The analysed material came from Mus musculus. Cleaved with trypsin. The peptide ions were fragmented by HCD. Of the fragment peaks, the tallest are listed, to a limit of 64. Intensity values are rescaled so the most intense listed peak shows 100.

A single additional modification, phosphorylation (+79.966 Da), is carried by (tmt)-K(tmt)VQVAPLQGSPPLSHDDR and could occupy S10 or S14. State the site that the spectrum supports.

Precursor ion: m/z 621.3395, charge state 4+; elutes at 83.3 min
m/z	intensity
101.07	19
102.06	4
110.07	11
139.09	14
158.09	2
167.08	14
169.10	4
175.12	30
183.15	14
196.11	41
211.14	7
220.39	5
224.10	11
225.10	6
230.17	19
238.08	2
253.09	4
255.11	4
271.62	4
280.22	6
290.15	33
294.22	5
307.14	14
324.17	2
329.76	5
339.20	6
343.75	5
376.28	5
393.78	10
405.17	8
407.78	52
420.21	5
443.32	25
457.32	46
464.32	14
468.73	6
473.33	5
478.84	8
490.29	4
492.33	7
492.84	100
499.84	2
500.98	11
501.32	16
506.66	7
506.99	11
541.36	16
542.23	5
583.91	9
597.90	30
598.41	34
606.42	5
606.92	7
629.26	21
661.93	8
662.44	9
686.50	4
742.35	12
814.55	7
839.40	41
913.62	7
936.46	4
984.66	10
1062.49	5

The modification is on S10: (tmt)-K(tmt)VQVAPLQGS(ph)PPLSHDDR. On the basis of y5 at 629.26, y6 at 742.35 and y7 at 839.40, the site that fits is S10, not S14.

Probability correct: 99%
Matched peaks: 101.07: imm. Q | 110.07: imm. H | 158.09: y1-NH3 | 169.10: int. AP | 175.12: y1 | 183.15: int. PL-CO | 211.14: int. PL | 225.10: int. SH | 230.17: tag ion | 253.09: int. HD | 271.62: y4 2+ | 290.15: y2 | 294.22: b1 2+ | 339.20: int. PLQ | 343.75: b2 2+ | 405.17: y3 | 407.78: b3 2+ | 420.21: y7 2+ | 457.32: b4 2+ | 468.73: y8 2+ | 492.84: b5 2+ | 541.36: b6 2+ | 542.23: y4 | 597.90: b7 2+ | 598.41: b7 2+ isotope | 629.26: y5 | 661.93: b8 2+ | 662.44: b8 2+ isotope | 686.50: b2 | 742.35: y6 | 814.55: b3 | 839.40: y7 | 913.62: b4 | 936.46: y8 | 984.66: b5 | 1062.49: y10-H3PO4